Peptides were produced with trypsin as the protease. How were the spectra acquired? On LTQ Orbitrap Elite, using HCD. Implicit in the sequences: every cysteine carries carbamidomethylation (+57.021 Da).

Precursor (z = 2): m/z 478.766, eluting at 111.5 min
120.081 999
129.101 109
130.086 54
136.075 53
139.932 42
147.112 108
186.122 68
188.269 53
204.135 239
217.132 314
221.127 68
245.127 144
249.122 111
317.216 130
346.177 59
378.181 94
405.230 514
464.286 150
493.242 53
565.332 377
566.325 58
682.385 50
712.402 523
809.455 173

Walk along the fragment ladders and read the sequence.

From precursor m/z 478.766 and charge 2+, the neutral mass comes to 955.517 Da.

y series, read from the C-terminus, beginning at water plus a proton (19.018):
y1 147.112: +128.094 = K
y2 204.135: +57.023 = G
y3 317.216: +113.081 = L/I
y4 464.286: +147.070 = F
y5 565.332: +101.046 = T
y6 712.402: +147.070 = F
y7 809.455: +97.053 = P
The whole peptide (MH+) lies 147.07 above the last y ion, matching F

Reading from the N-terminal end, the b series starts at a proton (1.007):
b2 245.127: +244.120 = a gap (could be F + P, or L/I + M, in either order)
b4 493.242: +248.115 = a gap (could be F + T, in either order)

The peptide comes out as FPFTFLGK, calculated mass 955.517 Da. Telling L from I takes more than these masses.

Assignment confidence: 99%
Annotation: 147.112 [y1+]; 204.135 [y2+]; 317.216 [y3+]; 464.286 [y4+]; 565.332 [y5+]; 712.402 [y6+]; 809.455 [y7+]; 405.230 [y7++]; 245.127 [b2+]; 493.242 [b4+]; 129.101 [y1-H2O+]; 130.086 [y1-NH3+]; 186.122 [y2-H2O+]; 217.132 [a2+]; 221.127 [internal FT-CO]; 249.122 [internal FT]; 346.177 [internal PFT]; 120.081 [imm. F]